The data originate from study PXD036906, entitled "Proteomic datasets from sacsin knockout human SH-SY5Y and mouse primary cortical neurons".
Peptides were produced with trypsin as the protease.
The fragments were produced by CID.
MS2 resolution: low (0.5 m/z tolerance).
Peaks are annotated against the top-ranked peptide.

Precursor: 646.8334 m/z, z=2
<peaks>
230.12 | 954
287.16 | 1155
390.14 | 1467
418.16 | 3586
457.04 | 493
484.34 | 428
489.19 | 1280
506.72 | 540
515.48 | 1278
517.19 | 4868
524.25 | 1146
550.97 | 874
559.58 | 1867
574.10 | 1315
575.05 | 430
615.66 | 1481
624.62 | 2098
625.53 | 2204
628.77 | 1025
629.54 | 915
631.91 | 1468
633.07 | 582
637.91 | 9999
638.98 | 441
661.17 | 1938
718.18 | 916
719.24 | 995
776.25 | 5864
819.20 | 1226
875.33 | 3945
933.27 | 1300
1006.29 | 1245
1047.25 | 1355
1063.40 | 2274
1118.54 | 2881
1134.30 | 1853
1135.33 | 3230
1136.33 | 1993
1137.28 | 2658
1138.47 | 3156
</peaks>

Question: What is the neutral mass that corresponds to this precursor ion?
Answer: Take the m/z, subtract 1.00728, multiply what remains by 2, and you get 1291.652 Da.

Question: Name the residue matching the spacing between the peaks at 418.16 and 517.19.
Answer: A difference of 99.03 is observed; it matches valine (V), residue mass 99.07.

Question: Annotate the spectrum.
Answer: 631.91 [y6]; 719.24 [y7]; 776.25 [y8]; 875.33 [y9]; 1006.29 [y10]; 287.16 [b1]; 418.16 [b2]; 517.19 [b3]; 574.10 [b4]; 661.17 [b5]; 718.18 [b6]; 819.20 [b7]; 933.27 [b8]; 1047.25 [b9]; 1118.54 [b10]; 457.04 [y4-NH3]; 390.14 [a2]; 489.19 [a3]; 637.91 [precursor-H2O 2+]; 633.07 [y6 13C]

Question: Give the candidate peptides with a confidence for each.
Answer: [TMT6plex]-GMVGSGTNNAR (prob. 0.99)